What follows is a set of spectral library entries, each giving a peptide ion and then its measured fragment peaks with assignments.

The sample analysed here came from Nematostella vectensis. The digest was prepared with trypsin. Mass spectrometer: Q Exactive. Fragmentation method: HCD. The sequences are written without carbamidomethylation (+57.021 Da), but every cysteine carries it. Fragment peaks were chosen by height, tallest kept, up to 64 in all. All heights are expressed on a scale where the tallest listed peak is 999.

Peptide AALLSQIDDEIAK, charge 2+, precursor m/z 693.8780
101.071 (101) imm(Q)
110.072 (174)
115.087 (78) a2
120.081 (292)
129.102 (401) y1-H2O
130.065 (79)
130.086 (58) y1-NH3
133.043 (85)
136.076 (236)
143.081 (198) b2
147.112 (144) y1
157.097 (61)
157.133 (62) AL-CO internal
159.092 (147)
166.061 (59)
169.134 (64)
175.119 (90)
185.129 (75) AL internal
199.181 (178) LL-CO internal
200.140 (65) y2-H2O
201.123 (86) y2-NH3
203.102 (47)
211.144 (262)
216.097 (97) SQ internal
218.149 (109) y2
219.149 (51)
227.176 (88) LL internal
228.134 (105)
237.135 (135)
244.166 (83)
256.165 (999) b3
330.181 (80)
331.233 (52) y3
341.255 (85) a4
343.197 (67)
369.250 (59) b4
446.150 (49)
460.277 (71) y4
473.190 (51) IDDE internal
519.272 (63)
540.288 (56)
575.304 (81) y5
613.828 (49)
618.337 (126)
690.329 (196) y6
733.375 (58)
760.409 (83)
790.385 (182)
803.414 (245) y7
842.523 (102)
851.421 (54)
914.453 (104) y8-NH3
915.442 (47)
921.444 (78)
922.449 (97)
931.470 (145) y8
932.543 (58)
937.458 (67)
973.519 (79)
994.476 (190)
997.485 (48)
1018.504 (767) y9
1112.509 (53)
1131.589 (206) y10
Reliability: very high

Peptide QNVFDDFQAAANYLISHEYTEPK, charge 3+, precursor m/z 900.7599
198.088 (203)
225.098 (309) b2-H2O
226.082 (379) b2-NH3
226.155 (166) y2-H2O
243.109 (665) b2
244.166 (999) y2
263.102 (110) FD internal
276.134 (132) FQ internal
280.129 (176)
297.156 (508)
324.166 (221) b3-H2O
325.150 (612) b3-NH3
342.177 (408) b3
355.197 (134) y3-H2O
378.129 (352) FDD internal
427.199 (110)
444.223 (102)
472.219 (176) b4-NH3
474.256 (117) y4
567.360 (113)
586.261 (121) b5-H2O
637.320 (130) y5
701.283 (196) b6-H2O
702.277 (172) b6-NH3
729.284 (104)
733.820 (131)
766.356 (206) y6
782.888 (136) y13^2+
818.406 (190) y14^2+
839.437 (103)
853.924 (320) y15^2+
865.527 (220)
891.788 (101)
894.759 (142) precursor-H2O^3+
895.090 (499) precursor-NH3^3+
903.424 (223) y7
909.441 (260) y16-NH3^2+
910.468 (175)
917.947 (162) y16^2+
936.558 (106)
937.559 (122)
985.522 (142)
990.450 (703) y8
991.468 (534)
992.010 (192)
992.485 (217)
1048.994 (135) y18^2+
1058.548 (107)
1103.537 (446) y9
1106.515 (274) y19^2+
1107.495 (208)
1171.550 (104) y20-NH3^2+
1180.058 (221) y20^2+
1180.553 (385) y20^2+ iso1
1216.622 (367) y10
1230.071 (162)
1379.688 (201) y11
1436.749 (135)
1493.724 (261) y12
1494.722 (261) y12 iso1
1564.769 (246) y13
1635.805 (201) y14
1706.836 (127) y15
1707.862 (141)
Reliability: very high

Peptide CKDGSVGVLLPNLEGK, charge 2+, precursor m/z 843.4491
120.081 (142)
129.102 (743) y1-H2O
130.086 (80) y1-NH3
140.047 (76)
144.879 (57)
147.113 (109) y1
177.134 (50)
197.128 (53)
199.186 (53)
204.088 (63)
204.134 (328) y2
212.104 (124) PN internal
231.251 (57)
243.134 (62) LE internal
245.982 (55)
252.064 (65)
266.079 (59)
271.120 (104) b2-H2O
272.105 (69) b2-NH3
284.089 (87)
289.132 (112) b2
319.270 (55)
325.185 (69) LPN internal
397.013 (56)
404.159 (125) b3
454.228 (326) PNLE internal
456.220 (60)
464.726 (72)
486.233 (70)
602.301 (64)
620.261 (68)
640.333 (78) y6-NH3
647.283 (126) b6
657.355 (999) y6
770.445 (235) y7
786.375 (71)
793.403 (291)
803.371 (100) b8
883.517 (107) y8
917.456 (70)
1029.548 (145) b10
1039.602 (413) y10
1040.621 (138)
1043.554 (83)
1098.543 (75)
1099.559 (109)
1227.585 (79)
1228.583 (111)
1341.661 (81)
1397.766 (109) y14
Reliability: very high